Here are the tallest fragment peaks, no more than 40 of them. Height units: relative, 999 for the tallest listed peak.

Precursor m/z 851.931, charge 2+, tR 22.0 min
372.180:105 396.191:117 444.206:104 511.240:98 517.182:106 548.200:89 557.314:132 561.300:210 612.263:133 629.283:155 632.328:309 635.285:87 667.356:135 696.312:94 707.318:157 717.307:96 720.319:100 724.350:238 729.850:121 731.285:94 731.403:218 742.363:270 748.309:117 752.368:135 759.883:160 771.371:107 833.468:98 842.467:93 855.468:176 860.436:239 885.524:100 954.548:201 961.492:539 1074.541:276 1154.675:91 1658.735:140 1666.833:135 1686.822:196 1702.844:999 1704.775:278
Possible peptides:
1. GQLNDTLTEVADGTLR: good, 90%
Modified residues: none
Elemental formula: C70H119N21O28
Calculated mass: 1701.8533 Da
Explained intensity: 49%
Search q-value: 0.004
Neutral mass: 1701.847 Da
Stretches of unproven order: G1-T6, D12-R16
Explained peaks:
372.180 105 ?
396.191 117 b4-NH3
444.206 104 int LNDT
511.240 98 ?
517.182 106 ?
548.200 89 ?
557.314 132 ?
561.300 210 y5
612.263 133 b6-NH3
629.283 155 b6
632.328 309 y6
635.285 87 ?
667.356 135 ?
696.312 94 ?
707.318 157 ?
717.307 96 ?
720.319 100 ?
724.350 238 b7-H2O
729.850 121 ?
731.285 94 ?
731.403 218 y7
742.363 270 b7
748.309 117 ?
752.368 135 ?
759.883 160 ?
771.371 107 ?
833.468 98 ?
842.467 93 ?
855.468 176 ?
860.436 239 y8
885.524 100 ?
954.548 201 ?
961.492 539 y9
1074.541 276 ?
1154.675 91 ?
1658.735 140 ?
1666.833 135 ?
1686.822 196 ?
1702.844 999 precursor
1704.775 278 ?

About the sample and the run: The sample was digested using trypsin. Analysis was carried out on timsTOF Pro.